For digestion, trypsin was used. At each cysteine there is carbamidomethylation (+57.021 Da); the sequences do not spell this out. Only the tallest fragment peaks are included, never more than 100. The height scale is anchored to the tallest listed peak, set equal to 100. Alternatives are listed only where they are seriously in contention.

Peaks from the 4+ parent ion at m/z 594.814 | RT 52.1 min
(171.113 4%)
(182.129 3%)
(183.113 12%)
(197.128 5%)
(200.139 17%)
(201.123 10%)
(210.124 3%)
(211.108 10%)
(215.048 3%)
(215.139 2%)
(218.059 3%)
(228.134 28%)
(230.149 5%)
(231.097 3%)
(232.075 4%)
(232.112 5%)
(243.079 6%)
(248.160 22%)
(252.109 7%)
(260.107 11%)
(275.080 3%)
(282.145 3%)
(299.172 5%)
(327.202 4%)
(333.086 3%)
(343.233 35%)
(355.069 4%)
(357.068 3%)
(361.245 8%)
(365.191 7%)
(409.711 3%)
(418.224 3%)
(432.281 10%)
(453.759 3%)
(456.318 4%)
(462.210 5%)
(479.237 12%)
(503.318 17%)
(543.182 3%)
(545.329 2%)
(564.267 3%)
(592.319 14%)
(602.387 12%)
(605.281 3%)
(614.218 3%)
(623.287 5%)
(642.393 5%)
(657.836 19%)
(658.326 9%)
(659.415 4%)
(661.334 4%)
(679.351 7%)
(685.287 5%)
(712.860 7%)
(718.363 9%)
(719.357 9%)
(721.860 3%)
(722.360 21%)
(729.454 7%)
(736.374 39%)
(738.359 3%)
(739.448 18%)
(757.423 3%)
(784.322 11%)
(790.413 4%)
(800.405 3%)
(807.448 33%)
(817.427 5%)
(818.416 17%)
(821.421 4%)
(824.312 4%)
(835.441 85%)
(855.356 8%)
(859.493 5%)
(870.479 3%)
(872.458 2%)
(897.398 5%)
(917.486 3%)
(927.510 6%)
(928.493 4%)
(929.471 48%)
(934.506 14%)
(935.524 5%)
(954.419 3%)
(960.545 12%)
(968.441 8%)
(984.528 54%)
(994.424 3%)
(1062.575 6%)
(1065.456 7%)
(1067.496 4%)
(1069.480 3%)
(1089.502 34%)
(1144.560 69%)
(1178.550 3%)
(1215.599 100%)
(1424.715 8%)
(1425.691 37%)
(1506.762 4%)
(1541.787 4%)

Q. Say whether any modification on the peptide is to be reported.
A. No modification to report.

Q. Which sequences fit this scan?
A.
1. INHNLSGVVQVACGGMHVAALTK | 0.99

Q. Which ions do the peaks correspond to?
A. internal VA (171.113); internal LS-H2O (183.113); internal LT-H2O (197.128); a2 (200.139); internal LS (201.123); b2-H2O (210.124); b2-NH3 (211.108); internal LT (215.139); internal CG (218.059); b2 (228.134); y2-H2O (230.149); internal AC (232.075); y2 (248.160); internal NH (252.109); internal CGG (275.080); internal QVA (299.172); internal VVQ (327.202); y3-H2O (343.233); y3 (361.245); b3 (365.191); b8-NH3(2+) (409.711); b8(2+) (418.224); y4 (432.281); b4-NH3 (462.210); b4 (479.237); y5 (503.318); y11-NH3(2+) (564.267); b5 (592.319); y6 (602.387); y13(2+) (657.836); b6-H2O (661.334); b6 (679.351); y14-H2O(2+) (712.860); b7-H2O (718.363); y14(2+) (721.860); b7 (736.374); y7 (739.448); a8 (807.448); b8-H2O (817.427); b8-NH3 (818.416); b8 (835.441); y8 (870.479); b9-NH3 (917.486); y9 (927.510); b9 (934.506); y10 (984.528); b10 (1062.575); y11 (1144.560); y12 (1215.599); y14-H2O (1424.715); y14-NH3 (1425.691); y15 (1541.787)
Probable co-eluting peptide: VCGDDWLPVK [z=2] - b2 (260.107); y4 (456.318); y5 (642.393); y6 (757.423); y8 (929.471); y9 (1089.502)